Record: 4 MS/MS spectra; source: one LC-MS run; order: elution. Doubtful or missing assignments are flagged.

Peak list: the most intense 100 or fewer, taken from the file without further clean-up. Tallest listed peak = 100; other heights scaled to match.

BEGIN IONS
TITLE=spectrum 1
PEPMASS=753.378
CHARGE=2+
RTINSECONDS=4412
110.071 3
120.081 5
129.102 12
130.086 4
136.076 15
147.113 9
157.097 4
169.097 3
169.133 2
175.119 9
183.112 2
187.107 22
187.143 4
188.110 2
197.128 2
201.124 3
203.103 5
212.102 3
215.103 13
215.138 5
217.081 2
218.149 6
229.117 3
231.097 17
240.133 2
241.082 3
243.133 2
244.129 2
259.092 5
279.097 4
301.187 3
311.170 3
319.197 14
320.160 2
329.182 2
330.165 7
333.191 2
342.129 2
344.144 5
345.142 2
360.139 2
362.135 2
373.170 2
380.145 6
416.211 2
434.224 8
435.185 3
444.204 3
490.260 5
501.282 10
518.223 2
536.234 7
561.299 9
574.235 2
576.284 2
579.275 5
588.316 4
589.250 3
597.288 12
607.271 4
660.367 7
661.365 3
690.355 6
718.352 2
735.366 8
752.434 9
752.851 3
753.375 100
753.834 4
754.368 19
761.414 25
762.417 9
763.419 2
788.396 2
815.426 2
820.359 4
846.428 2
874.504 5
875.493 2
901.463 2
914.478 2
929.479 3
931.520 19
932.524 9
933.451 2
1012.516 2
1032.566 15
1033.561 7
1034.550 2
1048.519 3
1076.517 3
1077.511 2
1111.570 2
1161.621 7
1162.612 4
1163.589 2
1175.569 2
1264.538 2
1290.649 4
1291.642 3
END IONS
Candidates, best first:
1. TEVVM[+15.9949]NNLSPAWK picked at isotope +1 - near certain, 99%
Fragment assignments: 129.102 [y1-H2O+], 130.086 [y1-NH3+], 147.113 [y1+], 203.103 [a2+], 231.097 [b2+], 330.165 [b3+], 333.191 [y2+], 501.282 [y4+], 588.316 [y5+], 929.479 [y8+], 1012.516 [y9-CH4SO+], 1076.517 [y9+], 1077.511 [y9+ isotope]
Probable second peptide in the scan: DVEETGITVASVER, charge 2, m/z 752.88; its peaks: 175.119 [y1+], 215.103 [b2+], 344.144 [b3+], 490.260 [y4+], 561.299 [y5+], 574.235 [b5+], 660.367 [y6+], 761.414 [y7+], 931.520 [y9+], 1032.566 [y10+], 1290.649 [y12+]

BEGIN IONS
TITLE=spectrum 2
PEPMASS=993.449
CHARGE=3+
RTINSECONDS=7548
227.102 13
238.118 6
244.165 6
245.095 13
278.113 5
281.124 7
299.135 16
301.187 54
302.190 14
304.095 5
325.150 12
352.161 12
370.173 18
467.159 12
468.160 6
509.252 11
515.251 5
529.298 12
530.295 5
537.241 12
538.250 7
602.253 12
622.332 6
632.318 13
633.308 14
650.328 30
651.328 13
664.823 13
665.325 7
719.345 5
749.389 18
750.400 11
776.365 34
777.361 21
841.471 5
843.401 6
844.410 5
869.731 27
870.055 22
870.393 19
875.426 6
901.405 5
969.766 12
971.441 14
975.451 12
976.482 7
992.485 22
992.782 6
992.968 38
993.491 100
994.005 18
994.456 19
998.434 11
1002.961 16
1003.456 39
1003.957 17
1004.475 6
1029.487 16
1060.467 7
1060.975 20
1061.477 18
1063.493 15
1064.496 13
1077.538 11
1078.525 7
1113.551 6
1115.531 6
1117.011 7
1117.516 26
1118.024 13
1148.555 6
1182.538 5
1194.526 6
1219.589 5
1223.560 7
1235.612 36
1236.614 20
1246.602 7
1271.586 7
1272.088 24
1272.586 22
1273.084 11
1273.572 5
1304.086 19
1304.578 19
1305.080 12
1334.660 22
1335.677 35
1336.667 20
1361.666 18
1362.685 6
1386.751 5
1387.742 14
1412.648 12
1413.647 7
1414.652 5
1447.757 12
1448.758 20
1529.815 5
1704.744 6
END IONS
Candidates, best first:
1. APSNPM[+15.9949]ELDGFDLEDALDDRNDLDGPK picked at isotope +3 - near certain, 99%
Fragment assignments: 238.118 [b3-H2O+], 244.165 [y2+], 301.187 [y3+], 302.190 [y3+ isotope], 352.161 [b4-H2O+], 370.173 [b4+], 515.251 [y9++], 529.298 [y5+], 664.823 [y12++], 665.325 [y12++ isotope], 843.401 [y15++], 1002.961 [y18++], 1003.456 [y18++ isotope], 1003.957 [y18++ 2nd isotope], 1029.487 [y9+], 1060.467 [y19++], 1060.975 [y19++ isotope], 1061.477 [y19++ 2nd isotope], 1117.011 [y20++], 1117.516 [y20++ isotope], 1118.024 [y20++ 2nd isotope]

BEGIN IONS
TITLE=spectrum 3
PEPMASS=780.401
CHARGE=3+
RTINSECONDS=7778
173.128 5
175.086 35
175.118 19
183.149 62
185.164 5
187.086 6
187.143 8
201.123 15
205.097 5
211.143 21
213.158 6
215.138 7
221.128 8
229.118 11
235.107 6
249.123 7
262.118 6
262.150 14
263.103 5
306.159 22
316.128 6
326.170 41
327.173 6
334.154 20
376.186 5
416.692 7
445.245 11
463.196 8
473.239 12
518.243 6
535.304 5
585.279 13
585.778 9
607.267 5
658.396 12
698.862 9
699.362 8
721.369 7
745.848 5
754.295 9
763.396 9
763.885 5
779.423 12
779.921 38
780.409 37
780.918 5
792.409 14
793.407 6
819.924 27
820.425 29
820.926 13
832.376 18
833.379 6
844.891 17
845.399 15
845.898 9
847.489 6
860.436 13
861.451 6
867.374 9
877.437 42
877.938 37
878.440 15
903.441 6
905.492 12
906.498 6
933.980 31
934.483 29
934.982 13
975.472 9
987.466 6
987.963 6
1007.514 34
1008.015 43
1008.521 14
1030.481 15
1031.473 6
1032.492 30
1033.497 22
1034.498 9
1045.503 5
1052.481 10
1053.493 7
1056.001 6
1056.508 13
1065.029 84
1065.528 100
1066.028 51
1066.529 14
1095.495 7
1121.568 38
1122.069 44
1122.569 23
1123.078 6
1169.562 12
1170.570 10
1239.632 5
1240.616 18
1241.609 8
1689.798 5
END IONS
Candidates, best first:
1. PLDFLDLERPLPTPQSEESR - near certain, 99%
Fragment assignments: 175.118 [y1+], 183.149 [a2+], 201.123 [int(LD-CO)], 211.143 [b2+], 229.118 [int(LD)], 235.107 [int(DF-CO)], 262.150 [y2+], 263.103 [int(DF)], 326.170 [b3+], 327.173 [b3+ isotope], 376.186 [int(LDF)], 416.692 [y7++], 445.245 [a4+], 473.239 [b4+], 607.267 [y5+], 698.862 [y12++], 699.362 [y12++ isotope], 819.924 [y14++], 820.425 [y14++ isotope], 820.926 [y14++ 2nd isotope], 832.376 [y7+], 833.379 [y7+ isotope], 877.437 [y15++], 877.938 [y15++ isotope], 878.440 [y15++ 2nd isotope], 933.980 [y16++], 934.483 [y16++ isotope], 934.982 [y16++ 2nd isotope], 1007.514 [y17++], 1008.015 [y17++ isotope], 1008.521 [y17++ 2nd isotope], 1030.481 [y9+], 1056.508 [y18-NH3++], 1065.029 [y18++], 1065.528 [y18++ isotope], 1066.028 [y18++ 2nd isotope], 1066.529 [y18++ 3rd isotope], 1121.568 [y19++], 1122.069 [y19++ isotope], 1122.569 [y19++ 2nd isotope], 1123.078 [y19++ 3rd isotope], 1240.616 [y11+], 1241.609 [y11+ isotope]

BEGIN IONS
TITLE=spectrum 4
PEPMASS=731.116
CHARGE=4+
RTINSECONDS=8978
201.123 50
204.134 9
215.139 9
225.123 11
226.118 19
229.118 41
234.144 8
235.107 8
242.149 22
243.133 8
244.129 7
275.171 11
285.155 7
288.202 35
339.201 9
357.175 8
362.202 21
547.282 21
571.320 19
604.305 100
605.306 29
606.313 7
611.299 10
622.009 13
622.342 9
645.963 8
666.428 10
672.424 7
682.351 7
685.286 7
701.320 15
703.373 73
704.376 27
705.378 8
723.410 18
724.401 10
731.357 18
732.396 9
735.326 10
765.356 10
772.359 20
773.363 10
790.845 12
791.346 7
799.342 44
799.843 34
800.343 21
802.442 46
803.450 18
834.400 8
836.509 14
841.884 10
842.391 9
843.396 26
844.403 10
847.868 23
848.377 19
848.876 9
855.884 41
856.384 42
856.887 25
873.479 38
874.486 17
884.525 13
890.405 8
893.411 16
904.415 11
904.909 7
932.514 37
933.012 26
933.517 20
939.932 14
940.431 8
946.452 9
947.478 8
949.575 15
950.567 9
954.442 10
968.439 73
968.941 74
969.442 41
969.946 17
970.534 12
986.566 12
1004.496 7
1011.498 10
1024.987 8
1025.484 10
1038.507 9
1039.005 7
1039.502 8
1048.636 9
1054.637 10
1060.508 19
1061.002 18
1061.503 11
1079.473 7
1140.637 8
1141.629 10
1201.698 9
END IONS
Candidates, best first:
1. LQDAFSAIGQNADLDLPQIAVVGGQSAGK with a potassium ion in place of a proton (+37.956 Da) (unlocalised) - toss-up, 40%
Fragment assignments: 204.134 [y2+], 225.123 [b2-NH3+], 242.149 [b2+], 275.171 [y3+], 339.201 [int(LPQ)], 357.175 [b3+], 362.202 [y4+], 547.282 [y6+], 604.305 [y7+], 605.306 [y7+ isotope], 606.313 [y7+ 2nd isotope], 703.373 [y8+], 704.376 [y8+ isotope], 705.378 [y8+ 2nd isotope], 802.442 [y9+], 803.450 [y9+ isotope], 873.479 [y10+], 874.486 [y10+ isotope], 986.566 [y11+], 1038.507 [y21++], 1039.005 [y21++ isotope], 1039.502 [y21++ 2nd isotope]

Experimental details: This one is from Mus musculus. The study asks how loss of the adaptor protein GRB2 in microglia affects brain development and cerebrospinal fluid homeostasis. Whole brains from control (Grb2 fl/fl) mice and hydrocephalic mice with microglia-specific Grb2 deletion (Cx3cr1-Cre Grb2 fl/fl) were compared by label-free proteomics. Whole brain lysed in RIPA, reduced, alkylated, chloroform/methanol precipitated, LysC/trypsin digested, C18 desalted; nanoLC (nanoACQUITY C18, 180 min gradient) on Q Exactive Plus, data-dependent top-20 HCD, label-free quantification. Experimental condition: material: whole brain; genotype: wild type (Grb2 fl/fl control). The digesting enzyme was trypsin. Mass spectrometer: Q Exactive Plus. Fragmentation method: HCD.